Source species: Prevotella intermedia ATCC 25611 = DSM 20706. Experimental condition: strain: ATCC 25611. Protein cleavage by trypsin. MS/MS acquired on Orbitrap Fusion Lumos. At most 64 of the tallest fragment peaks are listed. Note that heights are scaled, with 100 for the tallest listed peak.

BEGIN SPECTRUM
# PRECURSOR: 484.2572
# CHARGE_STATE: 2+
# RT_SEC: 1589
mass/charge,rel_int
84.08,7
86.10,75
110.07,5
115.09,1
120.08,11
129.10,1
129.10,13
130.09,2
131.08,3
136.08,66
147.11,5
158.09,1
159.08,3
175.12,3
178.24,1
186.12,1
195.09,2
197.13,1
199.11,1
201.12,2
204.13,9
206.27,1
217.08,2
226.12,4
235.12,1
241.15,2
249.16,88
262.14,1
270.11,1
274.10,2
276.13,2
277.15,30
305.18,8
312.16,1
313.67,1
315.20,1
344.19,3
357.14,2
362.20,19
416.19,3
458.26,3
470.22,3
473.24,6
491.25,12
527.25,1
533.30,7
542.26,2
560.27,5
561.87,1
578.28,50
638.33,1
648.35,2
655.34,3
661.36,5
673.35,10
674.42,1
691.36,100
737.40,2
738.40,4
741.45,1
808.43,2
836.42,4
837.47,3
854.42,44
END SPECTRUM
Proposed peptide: IYLSEGTGK, secure
Mods: none; Theoretical neutral mass: 966.5022 Da; Precursor mass error: -2.4 ppm; Matched intensity: 86%; Protein: Small ribosomal subunit protein uS9 (rpsI, A0A1P8JMN2); Precursor neutral mass: 966.500 Da; Stretches of unproven order: none
Fragment matches:
imm. K-NH3 84.08
imm. L/I 86.10
y1-H2O 129.10
y1-NH3 130.09
internal GT-CO 131.08
imm. Y 136.08
y1 147.11
internal GT 159.08
y2-H2O 186.12
internal LS 201.12
y2 204.13
internal SE 217.08
a2 249.16
internal SEG 274.10
b2 277.15
y3 305.18
y4-H2O 344.19
y4 362.20
y5-H2O 473.24
y5 491.25
y6-H2O 560.27
y6 578.28
y7-H2O 673.35
y7 691.36
y8-H2O 836.42
y8 854.42